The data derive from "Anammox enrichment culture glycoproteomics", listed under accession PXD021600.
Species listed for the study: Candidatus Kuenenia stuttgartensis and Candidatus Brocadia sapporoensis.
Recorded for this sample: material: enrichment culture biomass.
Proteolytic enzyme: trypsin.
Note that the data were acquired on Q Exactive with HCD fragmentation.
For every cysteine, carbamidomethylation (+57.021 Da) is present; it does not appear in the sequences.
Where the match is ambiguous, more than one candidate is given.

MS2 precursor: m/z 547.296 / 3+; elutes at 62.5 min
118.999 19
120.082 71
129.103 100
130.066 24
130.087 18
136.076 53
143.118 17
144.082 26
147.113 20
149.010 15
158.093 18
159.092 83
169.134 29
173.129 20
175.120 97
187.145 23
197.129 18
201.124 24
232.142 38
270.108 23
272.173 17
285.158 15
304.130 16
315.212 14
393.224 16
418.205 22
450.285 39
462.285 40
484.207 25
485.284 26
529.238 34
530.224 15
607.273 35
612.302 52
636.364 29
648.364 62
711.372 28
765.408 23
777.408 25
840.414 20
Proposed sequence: VGQIITDEEAVNVPR
Probability correct: 90%
Modifications: none | Chemical formula: C70H118N20O25 | Calculated mass: 1638.8577 Da | Share of listed intensity explained: 21% | Bond coverage: 4 of 14 | Order not shown by the fragments: V1-Q3, I4-V11, N12-V13
Annotation: 129.103: a2, 158.093: y1-NH3, 175.120: y1, 272.173: y2, 285.158: b3, 485.284: y4